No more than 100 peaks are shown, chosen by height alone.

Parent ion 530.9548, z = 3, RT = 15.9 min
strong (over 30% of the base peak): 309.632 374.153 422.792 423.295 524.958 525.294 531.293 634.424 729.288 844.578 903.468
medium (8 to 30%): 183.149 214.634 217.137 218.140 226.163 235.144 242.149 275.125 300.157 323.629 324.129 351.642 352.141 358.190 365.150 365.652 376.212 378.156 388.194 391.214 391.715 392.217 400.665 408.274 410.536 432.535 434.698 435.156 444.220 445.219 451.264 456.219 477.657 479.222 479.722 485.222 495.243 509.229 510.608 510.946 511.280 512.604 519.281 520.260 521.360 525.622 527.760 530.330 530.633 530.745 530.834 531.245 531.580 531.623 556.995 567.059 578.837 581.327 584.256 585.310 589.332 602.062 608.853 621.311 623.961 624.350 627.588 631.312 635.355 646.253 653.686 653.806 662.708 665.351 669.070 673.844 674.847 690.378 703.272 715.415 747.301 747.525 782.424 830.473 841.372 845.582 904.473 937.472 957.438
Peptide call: unassigned

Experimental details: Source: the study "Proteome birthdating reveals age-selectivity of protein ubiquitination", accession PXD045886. Species sampled: Homo sapiens. The study develops proteome birthdating, which barcodes proteins by their time of synthesis with NeuCode isotopic lysine labels, to measure turnover and the age distribution of ubiquitinated proteins in human cells. These two runs are vehicle (DMSO) treated replicates. Conditions of this sample: treatment: vehicle (DMSO). Proteins were digested with trypsin. Mass spectrometer: Orbitrap Fusion Lumos. Fragmentation method: HCD.